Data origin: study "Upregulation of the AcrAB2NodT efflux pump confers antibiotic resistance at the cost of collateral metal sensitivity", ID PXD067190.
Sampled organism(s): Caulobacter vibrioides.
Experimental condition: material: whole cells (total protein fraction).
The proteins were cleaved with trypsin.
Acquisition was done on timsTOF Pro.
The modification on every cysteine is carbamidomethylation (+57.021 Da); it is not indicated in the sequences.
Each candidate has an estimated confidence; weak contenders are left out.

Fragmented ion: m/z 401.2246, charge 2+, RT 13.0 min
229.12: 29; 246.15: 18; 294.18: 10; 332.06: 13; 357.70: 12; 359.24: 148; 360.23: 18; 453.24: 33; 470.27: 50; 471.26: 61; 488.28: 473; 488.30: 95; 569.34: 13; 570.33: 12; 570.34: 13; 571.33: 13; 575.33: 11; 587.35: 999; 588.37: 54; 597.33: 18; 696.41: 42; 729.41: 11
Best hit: DVVEIAR
Match confidence: very strong, 98%
Modifications: none | Monoisotopic mass: 800.4392 Da | Mass error: -5.7 ppm | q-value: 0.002 | Source protein: Probable glycine dehydrogenase (decarboxylating) subunit 2 (gcvPB, Q9A354) | Residues: 251-257 | Neutral mass: 800.435 Da
Peak identities:
229.12,int. VE
246.15,y2
294.18,y5^2
359.24,y3
470.27,y4-H2O
471.26,y4-NH3
488.28,y4
569.34,y5-H2O
570.33,y5-NH3
587.35,y5